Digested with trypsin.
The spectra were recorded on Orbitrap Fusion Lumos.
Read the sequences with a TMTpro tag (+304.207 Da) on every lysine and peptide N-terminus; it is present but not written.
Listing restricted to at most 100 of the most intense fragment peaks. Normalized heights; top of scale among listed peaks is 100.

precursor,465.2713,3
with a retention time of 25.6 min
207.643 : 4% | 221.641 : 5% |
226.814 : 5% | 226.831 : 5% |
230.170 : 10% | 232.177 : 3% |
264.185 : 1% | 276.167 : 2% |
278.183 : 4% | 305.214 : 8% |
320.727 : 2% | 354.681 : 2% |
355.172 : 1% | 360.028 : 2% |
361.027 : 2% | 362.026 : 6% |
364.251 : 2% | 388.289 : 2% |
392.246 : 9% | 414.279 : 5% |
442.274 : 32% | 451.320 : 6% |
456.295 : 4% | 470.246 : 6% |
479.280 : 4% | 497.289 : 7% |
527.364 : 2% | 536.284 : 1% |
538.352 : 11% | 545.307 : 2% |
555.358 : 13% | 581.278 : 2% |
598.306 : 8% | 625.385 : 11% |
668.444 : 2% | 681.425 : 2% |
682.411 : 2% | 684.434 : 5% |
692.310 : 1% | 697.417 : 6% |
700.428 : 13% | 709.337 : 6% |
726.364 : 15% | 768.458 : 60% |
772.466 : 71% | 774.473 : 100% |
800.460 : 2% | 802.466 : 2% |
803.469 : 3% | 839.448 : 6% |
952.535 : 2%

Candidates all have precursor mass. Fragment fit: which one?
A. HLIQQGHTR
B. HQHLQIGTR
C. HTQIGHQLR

A, namely HLIQQGHTR. Totals of matched b and y ions: 11 for A, 4 for B and 3 for C.

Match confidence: 0.99
Annotation: 221.64 [b1++], 276.17 [y2], 278.18 [b2++], 305.21 [intact tag], 354.68 [y6-H2O++], 355.17 [y6-NH3++], 414.28 [a1], 442.27 [b1], 470.25 [y4], 527.36 [a2], 555.36 [b2], 581.28 [y5-NH3], 598.31 [y5], 668.44 [b3], 709.34 [y6-NH3], 726.36 [y6], 839.45 [y7], 952.54 [y8]